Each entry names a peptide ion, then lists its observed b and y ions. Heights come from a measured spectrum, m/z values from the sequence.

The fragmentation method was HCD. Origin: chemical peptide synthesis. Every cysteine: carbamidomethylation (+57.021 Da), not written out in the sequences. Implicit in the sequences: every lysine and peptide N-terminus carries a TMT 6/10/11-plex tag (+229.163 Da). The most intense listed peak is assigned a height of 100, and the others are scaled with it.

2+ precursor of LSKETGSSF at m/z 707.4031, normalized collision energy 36
166.086, 13 "y1"
253.118, 15 "y2"
343.254, 58 "b1"
430.286, 26 "b2"
458.797, 79 "b4++"
498.219, 3 "y5"
509.321, 52 "b5++"
537.832, 63 "b6++"
581.348, 100 "b7++"
624.864, 78 "b8++"
627.262, 2 "y6"
787.544, 6 "b3"
916.587, 11 "b4"
984.520, 18 "y7"
1017.634, 4 "b5"
1071.552, 69 "y8"
1161.688, 4 "b7"

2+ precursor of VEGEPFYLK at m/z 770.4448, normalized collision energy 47
329.239, 100 "b1"
376.276, 96 "y1"
458.281, 84 "b2"
489.360, 40 "y2"
515.303, 58 "b3"
644.345, 86 "b4"
652.423, 25 "y3"
741.398, 21 "b5"
799.492, 8 "y4"
888.466, 17 "b6"
896.544, 15 "y5"
1051.530, 3 "b7"

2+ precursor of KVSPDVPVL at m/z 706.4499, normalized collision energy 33
231.170, 4 "y2"
328.223, 41 "y3"
427.292, 2 "y4"
493.308, 100 "b5++"
542.842, 73 "b6++"
587.428, 3 "b1"
591.368, 35 "b7++"
639.371, 1 "y6"
640.903, 38 "b8++"
686.497, 3 "b2"
773.529, 4 "b3"
985.608, 16 "b5"
1084.677, 22 "b6"

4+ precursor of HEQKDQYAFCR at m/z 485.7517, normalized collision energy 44
175.119, 53 "y1"
184.118, 24 "b1++"
241.613, 2 "y3++"
248.639, 19 "b2++"
312.669, 31 "b3++"
327.868, 23 "b4+++"
335.150, 30 "y2"
366.210, 69 "b5+++"
367.229, 100 "b1"
408.896, 8 "b6+++"
463.251, 2 "b7+++"
482.218, 58 "y3"
491.298, 14 "b4++"
496.272, 46 "b2"
548.811, 85 "b5++"
553.255, 75 "y4"
612.841, 20 "b6++"
624.330, 5 "b3"
658.835, 4 "y8++"
694.372, 2 "b7++"
716.318, 27 "y5"
722.864, 1 "y9++"
787.385, 2 "y10++"
844.377, 6 "y6"
959.404, 2 "y7"

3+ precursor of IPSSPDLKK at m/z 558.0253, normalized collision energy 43
343.254, 100 "b1"
367.270, 6 "y2++"
376.276, 37 "y1"
423.812, 68 "y3++"
440.307, 2 "b2"
481.326, 3 "y4++"
527.339, 4 "b3"
529.852, 24 "y5++"
573.368, 14 "y6++"
614.371, 4 "b4"
616.884, 12 "y7++"
665.411, 61 "y8++"
733.534, 3 "y2"
826.451, 6 "b6"
846.618, 4 "y3"
939.535, 2 "b7"
961.645, 2 "y4"
1058.697, 5 "y5"
1145.729, 1 "y6"
1232.761, 2 "y7"

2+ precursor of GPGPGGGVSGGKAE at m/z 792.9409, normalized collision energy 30
287.192, 48 "b1"
441.266, 23 "b3"
572.812, 11 "y11++"
576.355, 8 "y3"
595.340, 12 "b5"
633.377, 10 "y4"
649.849, 100 "y13++"
652.362, 14 "b6"
683.896, 53 "b12++"
690.398, 19 "y5"
709.383, 8 "b7"
719.414, 79 "b13++"
777.430, 33 "y6"
808.451, 21 "b8"
876.499, 8 "y7"
895.484, 12 "b9"
933.520, 9 "y8"
990.542, 9 "y9"
1144.616, 14 "y11"
1201.637, 9 "y12"
1298.690, 13 "y13"

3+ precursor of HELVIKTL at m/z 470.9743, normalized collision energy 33
132.102, 5 "y1"
184.118, 3 "b1++"
233.150, 24 "y2"
248.639, 30 "b2++"
305.182, 72 "b3++"
354.716, 26 "b4++"
367.229, 22 "b1"
411.258, 2 "b5++"
496.272, 80 "b2"
589.887, 52 "b6++"
590.407, 100 "y3"
609.356, 83 "b3"
640.411, 3 "b7++"
703.492, 54 "y4"
708.424, 47 "b4"
802.560, 13 "y5"
821.508, 2 "b5"

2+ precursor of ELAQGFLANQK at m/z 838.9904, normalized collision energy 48
359.213, 100 "b1"
376.276, 22 "y1"
472.297, 41 "b2"
504.334, 7 "y2"
543.334, 25 "b3"
618.377, 5 "y3"
671.393, 13 "b4"
689.414, 4 "y4"
728.414, 17 "b5"
802.498, 2 "y5"
875.482, 6 "b6"
988.567, 2 "b7"